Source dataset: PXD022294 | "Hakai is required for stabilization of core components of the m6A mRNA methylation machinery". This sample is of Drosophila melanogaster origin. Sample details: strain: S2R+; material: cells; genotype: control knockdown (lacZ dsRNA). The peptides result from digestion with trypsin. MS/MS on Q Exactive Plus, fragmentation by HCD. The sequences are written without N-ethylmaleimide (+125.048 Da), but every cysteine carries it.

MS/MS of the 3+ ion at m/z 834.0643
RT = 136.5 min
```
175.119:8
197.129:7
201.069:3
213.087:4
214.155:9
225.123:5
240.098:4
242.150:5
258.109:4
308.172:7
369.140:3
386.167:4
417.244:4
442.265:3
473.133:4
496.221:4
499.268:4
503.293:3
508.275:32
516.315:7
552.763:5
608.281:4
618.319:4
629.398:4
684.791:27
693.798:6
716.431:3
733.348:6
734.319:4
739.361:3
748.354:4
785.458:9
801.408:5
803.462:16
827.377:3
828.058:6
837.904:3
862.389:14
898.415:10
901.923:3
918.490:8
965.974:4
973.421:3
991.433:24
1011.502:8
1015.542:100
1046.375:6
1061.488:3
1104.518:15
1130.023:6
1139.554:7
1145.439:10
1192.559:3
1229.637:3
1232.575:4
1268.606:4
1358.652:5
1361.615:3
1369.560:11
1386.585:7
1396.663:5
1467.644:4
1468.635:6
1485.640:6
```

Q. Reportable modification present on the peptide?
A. Yes, cyclisation to pyroglutamate on the N-terminus.

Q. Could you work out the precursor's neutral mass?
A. 2499.171 Da; that is (m/z − 1.00728) times 3.

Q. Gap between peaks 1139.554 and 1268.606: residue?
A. A residue mass of 129.043, that of glutamate (E), matches the observed gap of 129.052.

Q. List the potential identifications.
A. (pyro)-QIESEKEALQEQLEEDDEAKR
Match probability: 99%

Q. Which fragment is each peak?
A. y1 175.119 | y4 503.293 | y5 618.319 | y6 733.348 | y7 862.389 | y8 991.433 | y8++ 496.221 | y9 1104.518 | y9++ 552.763 | y10 1232.575 | y11 1361.615 | y15++ 901.923 | y16++ 965.974 | b2 225.123 | b7 827.377 | b8 898.415 | b9 1011.502 | b10 1139.554 | b11 1268.606 | b12 1396.663 | y8-H2O 973.421 | y10-NH3++ 608.281 | y19-NH3++ 1130.023 | a2 197.129 | precursor-H2O+++ 828.058 | int QEQ 386.167 | int KEAL 442.265
Further peaks fit a co-eluting peptide: QIVDKGDGTCEDVPDSSIVIER [z=3] - b2 242.150 | y3 417.244 | y4 516.315 | y5 629.398 | y6 716.431 | y7 803.462 | y8 918.490 | y9 1015.542 | y11 1229.637 | b12 1386.585